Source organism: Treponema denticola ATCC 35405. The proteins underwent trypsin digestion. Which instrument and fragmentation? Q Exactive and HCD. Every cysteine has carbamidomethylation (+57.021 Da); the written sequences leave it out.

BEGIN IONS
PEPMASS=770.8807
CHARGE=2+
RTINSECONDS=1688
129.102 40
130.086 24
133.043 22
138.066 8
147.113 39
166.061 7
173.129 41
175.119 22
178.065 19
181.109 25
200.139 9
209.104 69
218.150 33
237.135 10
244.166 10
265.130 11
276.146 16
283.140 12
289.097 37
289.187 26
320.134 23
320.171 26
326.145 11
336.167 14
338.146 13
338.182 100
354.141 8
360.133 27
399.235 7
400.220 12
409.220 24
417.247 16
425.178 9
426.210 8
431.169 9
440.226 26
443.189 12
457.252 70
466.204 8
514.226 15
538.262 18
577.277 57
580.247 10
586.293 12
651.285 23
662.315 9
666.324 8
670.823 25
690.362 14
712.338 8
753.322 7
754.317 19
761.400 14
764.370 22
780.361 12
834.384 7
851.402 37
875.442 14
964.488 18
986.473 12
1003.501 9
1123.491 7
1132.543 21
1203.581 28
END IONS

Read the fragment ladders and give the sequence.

The precursor ion at m/z 770.8807 carries charge 2+, so its neutral mass is 1539.747 Da.

y ladder from the C-terminus, baseline water + proton = 19.018:
y1 147.113: +128.095 = K
y2 218.150: +71.037 = A
y3 289.187: +71.037 = A
y4 417.247: +128.060 = Q
y5 577.277: +160.030 = C(+57.02)
y6 690.362: +113.085 = L/I
y7 761.400: +71.038 = A
y8 875.442: +114.042 = N
y9 1003.501: +128.059 = Q
y10 1132.543: +129.042 = E
y11 1203.581: +71.038 = A
Taking the last y ion from MH+ leaves 337.17 = residues left unassigned

The b-ion series, read from the N-terminus, with a start of 1.007 (one proton):
b? 338.182: +337.175 = residues left unassigned
b? 409.220: +71.038 = A
b? 538.262: +129.042 = E
b? 666.324: +128.062 = Q
b? 780.361: +114.037 = N
b? 851.402: +71.041 = A
b? 964.488: +113.086 = L/I

That gives <337.175>AEQNALCQAAK; these steps do not settle the rest. Any L could be I.

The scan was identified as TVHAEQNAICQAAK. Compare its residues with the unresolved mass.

TVH weighs 337.175, for the gap of 337.175.
The whole peptide comes to 1539.746 Da, against 1539.747 measured.

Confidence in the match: 0.99
Peak labels: 338.182 b3+; 209.104 HA internal; 577.277 y5+; 173.129 a2+; 129.102 y1-H2O+; 147.113 y1+; 851.402 b8+; 289.097 CQ internal; 218.150 y2+; 1203.581 y11+; 360.133 CQA internal; 289.187 y3+; 320.171 b3-H2O+; 670.823 y12++; 181.109 HA-CO internal; 130.086 y1-NH3+; 409.220 b4+; 320.134 HAE-H2O internal; 133.043 Imm-C(cam); 1132.543 y10+; 538.262 b5+; 964.488 b9+; 417.247 y4+; 690.362 y6+; 761.400 y7+; 875.442 y8+; 338.146 HAE internal; 400.220 y4-NH3+; 780.361 b7+; 443.189 AEQN internal; 986.473 y9-NH3+; 237.135 VH internal; 200.139 y2-H2O+; 431.169 CQAA internal; 1003.501 y9+; 662.315 b12++; 666.324 b6+; 466.204 HAEQ internal; 399.235 y4-H2O+; 834.384 b8-NH3+